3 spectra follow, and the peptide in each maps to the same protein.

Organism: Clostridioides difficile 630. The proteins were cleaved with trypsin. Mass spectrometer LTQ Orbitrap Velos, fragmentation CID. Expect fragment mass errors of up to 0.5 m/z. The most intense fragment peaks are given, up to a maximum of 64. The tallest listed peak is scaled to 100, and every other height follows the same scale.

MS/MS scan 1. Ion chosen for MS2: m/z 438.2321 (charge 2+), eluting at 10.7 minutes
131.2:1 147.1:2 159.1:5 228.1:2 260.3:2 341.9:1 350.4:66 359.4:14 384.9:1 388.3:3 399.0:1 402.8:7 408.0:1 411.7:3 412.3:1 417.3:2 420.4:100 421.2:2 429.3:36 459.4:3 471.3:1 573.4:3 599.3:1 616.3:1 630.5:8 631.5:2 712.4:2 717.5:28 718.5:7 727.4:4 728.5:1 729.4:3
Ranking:
- ASSGNAQIK [almost certain]
Assignments: 147.1: y1 +K | 260.3: y2 +I | 388.3: y3 +Q | 459.4: y4 +A | 573.4: y5 +N | 630.5: y6 +G | 717.5: y7 +S | 359.4: y7^2 | 402.8: y8^2 +S | 159.1: b2 +AS | 616.3: b7 | 729.4: b8 +I | 350.4: y7-H2O^2 | 228.1: b3-H2O | 712.4: b8-NH3 | 131.2: a2 | 429.3: p-H2O^2 | 631.5: y6 iso1 | 718.5: y7 iso1

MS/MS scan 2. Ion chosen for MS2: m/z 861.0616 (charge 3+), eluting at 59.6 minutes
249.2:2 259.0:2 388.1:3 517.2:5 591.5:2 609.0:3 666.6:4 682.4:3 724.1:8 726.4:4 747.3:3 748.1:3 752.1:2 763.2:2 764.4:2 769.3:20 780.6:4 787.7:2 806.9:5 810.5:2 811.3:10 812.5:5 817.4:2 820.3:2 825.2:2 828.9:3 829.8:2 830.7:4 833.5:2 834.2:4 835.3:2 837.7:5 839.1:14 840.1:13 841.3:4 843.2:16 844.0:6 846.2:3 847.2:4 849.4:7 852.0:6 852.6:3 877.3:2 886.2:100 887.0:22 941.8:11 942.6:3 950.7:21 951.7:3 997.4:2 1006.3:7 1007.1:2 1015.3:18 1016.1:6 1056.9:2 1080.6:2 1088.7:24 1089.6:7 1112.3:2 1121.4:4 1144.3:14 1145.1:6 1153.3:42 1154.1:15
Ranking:
- YIEM[Oxidation]EEPNLDDNISDVDRLER [almost certain]
Assignments: 609.0: y10^2 | 666.6: y11^2 +D | 886.2: y15^2 | 950.7: y16^2 +E | 1015.3: y17^2 +E | 1088.7: y18^2 +M[Oxidation] | 1153.3: y19^2 +E | 682.4: b5 | 811.3: b6 +E | 1144.3: y19-H2O^2 | 388.1: b3-H2O | 249.2: a2 | 769.3: y19^3 or y6-H2O | 941.8: y16-H2O^2 or y16-NH3^2 | 812.5: b6 iso1

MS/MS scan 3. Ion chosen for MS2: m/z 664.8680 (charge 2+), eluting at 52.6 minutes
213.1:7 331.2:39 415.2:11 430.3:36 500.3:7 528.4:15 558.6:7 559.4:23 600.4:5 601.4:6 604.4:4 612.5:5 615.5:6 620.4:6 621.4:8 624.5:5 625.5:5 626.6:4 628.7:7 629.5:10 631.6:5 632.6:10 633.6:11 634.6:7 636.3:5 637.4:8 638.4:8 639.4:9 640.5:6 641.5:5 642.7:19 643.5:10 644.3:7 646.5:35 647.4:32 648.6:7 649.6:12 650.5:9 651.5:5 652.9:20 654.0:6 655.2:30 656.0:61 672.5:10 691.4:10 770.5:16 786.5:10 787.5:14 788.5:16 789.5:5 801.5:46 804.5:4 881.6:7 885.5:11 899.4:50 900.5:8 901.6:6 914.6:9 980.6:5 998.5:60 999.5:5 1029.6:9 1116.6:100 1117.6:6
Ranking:
- VISDIEIEVPSK [almost certain]
Assignments: 331.2: y3 +PSK | 430.3: y4 +V | 559.4: y5 +E | 672.5: y6 +I | 801.5: y7 +E | 914.6: y8 +I | 1029.6: y9 +D | 1116.6: y10 +S | 615.5: y11^2 +I | 213.1: b2 +VI | 415.2: b4 +SD | 528.4: b5 +I | 770.5: b7 +EI | 899.4: b8 +E | 998.5: b9 +V | 639.4: b6-H2O | 881.6: b8-H2O | 980.6: b9-H2O | 500.3: a5 | 656.0: p-H2O^2 | 900.5: b8 iso1 | 999.5: b9 iso1 | 1117.6: y10 iso1

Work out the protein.
Iron-sulfur protein (CD630_07300, Q189S3).

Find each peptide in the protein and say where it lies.
VISDIEIEVPSK (79-90), YIEMEEPNLDDNISDVDRLER (134-154), ASSGNAQIK (239-247).

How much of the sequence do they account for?
A total of 42 of 642 residues (7%).